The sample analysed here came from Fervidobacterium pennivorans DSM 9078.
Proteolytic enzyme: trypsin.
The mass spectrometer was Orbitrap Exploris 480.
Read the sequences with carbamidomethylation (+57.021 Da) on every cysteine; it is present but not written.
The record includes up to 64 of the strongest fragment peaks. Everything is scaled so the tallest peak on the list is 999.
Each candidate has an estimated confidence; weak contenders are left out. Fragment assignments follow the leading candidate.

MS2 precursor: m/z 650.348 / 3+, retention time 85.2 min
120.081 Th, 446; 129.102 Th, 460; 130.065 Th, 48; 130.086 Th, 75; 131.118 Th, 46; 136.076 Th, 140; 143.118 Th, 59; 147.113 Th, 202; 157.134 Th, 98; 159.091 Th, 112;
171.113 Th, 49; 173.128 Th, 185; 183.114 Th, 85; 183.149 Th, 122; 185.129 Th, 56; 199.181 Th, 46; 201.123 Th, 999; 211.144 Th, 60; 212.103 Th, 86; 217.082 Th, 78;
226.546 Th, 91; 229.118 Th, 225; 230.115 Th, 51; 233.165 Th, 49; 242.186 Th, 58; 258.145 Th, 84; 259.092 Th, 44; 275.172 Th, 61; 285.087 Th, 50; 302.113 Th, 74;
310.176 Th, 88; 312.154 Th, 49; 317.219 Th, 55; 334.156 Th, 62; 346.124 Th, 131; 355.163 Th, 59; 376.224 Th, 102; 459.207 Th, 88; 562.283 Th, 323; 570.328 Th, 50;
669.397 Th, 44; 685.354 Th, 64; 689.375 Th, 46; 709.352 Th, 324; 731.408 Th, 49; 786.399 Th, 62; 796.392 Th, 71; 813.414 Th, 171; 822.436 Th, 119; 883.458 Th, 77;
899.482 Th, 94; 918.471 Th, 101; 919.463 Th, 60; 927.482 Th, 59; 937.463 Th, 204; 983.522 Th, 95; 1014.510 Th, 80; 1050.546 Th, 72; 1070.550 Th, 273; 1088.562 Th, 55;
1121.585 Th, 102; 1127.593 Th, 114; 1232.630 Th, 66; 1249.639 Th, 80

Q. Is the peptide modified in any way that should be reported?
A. No modification to report.

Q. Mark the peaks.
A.
y1	147.113
y2	275.172
y5	562.283
y6	709.352
y7	822.436
y8	937.463
y9	1050.546
y10	1121.585
y11	1249.639
y12(2+)	689.375
y16(2+)	918.471
b2	201.123
b4	459.207
b8	899.482
b10	1127.593
y1-18	129.102
y1-17	130.086
y2-17	258.145
b2-18	183.114
b3-18	312.154
a2	173.128
int AL-28	157.134
int AL	185.129
int TQ-18	212.103
int SE	217.082
int LD	229.118
int TQ	230.115
int LK	242.186
int EE	259.092
int SEE	346.124
F immonium	120.081

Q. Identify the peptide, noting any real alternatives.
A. ISEELKQALDLFGETQK
Est. probability: 0.99